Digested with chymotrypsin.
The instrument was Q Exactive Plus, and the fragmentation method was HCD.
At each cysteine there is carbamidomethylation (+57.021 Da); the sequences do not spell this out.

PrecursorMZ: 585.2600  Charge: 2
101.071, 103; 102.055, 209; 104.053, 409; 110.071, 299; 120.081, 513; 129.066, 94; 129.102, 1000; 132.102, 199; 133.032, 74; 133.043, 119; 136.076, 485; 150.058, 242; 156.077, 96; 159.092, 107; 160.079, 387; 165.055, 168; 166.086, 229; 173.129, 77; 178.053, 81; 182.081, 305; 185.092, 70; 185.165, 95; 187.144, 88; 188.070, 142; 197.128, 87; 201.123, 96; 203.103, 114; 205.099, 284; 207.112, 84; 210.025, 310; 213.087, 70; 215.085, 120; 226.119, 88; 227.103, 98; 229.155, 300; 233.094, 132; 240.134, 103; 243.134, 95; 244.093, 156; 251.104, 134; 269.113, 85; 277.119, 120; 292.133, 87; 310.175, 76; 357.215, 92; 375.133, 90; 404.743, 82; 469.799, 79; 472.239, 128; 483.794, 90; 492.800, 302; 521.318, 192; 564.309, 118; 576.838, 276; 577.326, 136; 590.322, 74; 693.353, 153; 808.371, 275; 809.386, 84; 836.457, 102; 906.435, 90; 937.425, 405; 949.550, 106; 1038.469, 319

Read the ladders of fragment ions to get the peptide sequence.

Precursor record: m/z 585.2600 | charge 2+ | neutral mass 1168.505 Da.

y ladder, read from the C-terminal end, beginning with water plus a proton (19.018):
y1 166.086: +147.068 = F
y 564.309: +398.223 = an unassigned stretch
y 693.353: +129.044 = E
y 808.371: +115.018 = D
y 937.425: +129.054 = E
y 1038.469: +101.044 = T
Remaining mass between the last y ion and MH+: 131.04 = M

The steps fix MTEDE<gap 398.223>F, where a mass stands for residues that they leave open.

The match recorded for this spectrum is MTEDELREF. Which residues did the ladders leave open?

LRE accounts for the 398.223 gap (calc. 398.228).
Calculated mass 1168.507 Da; observed 1168.505 Da.

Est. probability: 0.99
Explained peaks: 102.055 [immonium E], 104.053 [immonium M], 120.081 [immonium F], 166.086 [y1], 205.099 [a2], 215.085 [b2-H2O], 233.094 [b2], 277.119 [y2-H2O], 564.309 [y4], 693.353 [y5], 808.371 [y6], 937.425 [y7], 1038.469 [y8]